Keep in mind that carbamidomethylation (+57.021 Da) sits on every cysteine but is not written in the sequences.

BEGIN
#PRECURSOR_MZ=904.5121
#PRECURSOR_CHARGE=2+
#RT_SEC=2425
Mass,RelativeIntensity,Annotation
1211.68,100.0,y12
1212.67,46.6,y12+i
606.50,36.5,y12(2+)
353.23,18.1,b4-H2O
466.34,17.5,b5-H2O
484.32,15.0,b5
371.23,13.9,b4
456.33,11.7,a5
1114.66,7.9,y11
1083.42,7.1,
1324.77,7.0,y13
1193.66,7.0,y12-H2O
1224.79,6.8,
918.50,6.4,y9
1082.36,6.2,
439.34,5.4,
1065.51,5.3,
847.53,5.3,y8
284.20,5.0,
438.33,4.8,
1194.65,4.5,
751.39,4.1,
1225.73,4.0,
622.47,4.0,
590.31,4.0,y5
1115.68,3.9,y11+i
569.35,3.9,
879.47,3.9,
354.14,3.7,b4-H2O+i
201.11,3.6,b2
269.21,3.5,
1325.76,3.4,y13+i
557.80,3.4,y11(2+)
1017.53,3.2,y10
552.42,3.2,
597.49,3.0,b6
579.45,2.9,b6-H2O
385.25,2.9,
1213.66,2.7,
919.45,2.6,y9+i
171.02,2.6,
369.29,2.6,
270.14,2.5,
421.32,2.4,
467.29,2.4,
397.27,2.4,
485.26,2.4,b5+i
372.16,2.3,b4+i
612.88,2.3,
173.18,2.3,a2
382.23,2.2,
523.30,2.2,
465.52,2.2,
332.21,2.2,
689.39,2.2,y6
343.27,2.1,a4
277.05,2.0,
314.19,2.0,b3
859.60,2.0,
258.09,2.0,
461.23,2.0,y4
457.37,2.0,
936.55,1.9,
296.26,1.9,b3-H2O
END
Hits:
- SILGLIPPVAGTVEQGEK (99%)
Formula: C81H138N20O26 | Calculated mass: 1807.0091 Da | Backbone bonds with an ion: 12 of 17 | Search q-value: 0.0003 | Observed mass: 1807.010 Da

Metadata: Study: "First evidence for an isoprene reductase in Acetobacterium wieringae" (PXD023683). Recorded for this sample: organism: enrichment culture (Acetobacterium wieringae and Comamonas sp.); material: cells; medium: H2/bicarbonate minimal medium; treatment: isoprene; time: 10 days. Proteins were proteolysed with trypsin. Note that the data were acquired on Orbitrap Fusion Lumos with HCD fragmentation. MS2 resolution: low (0.5 m/z tolerance).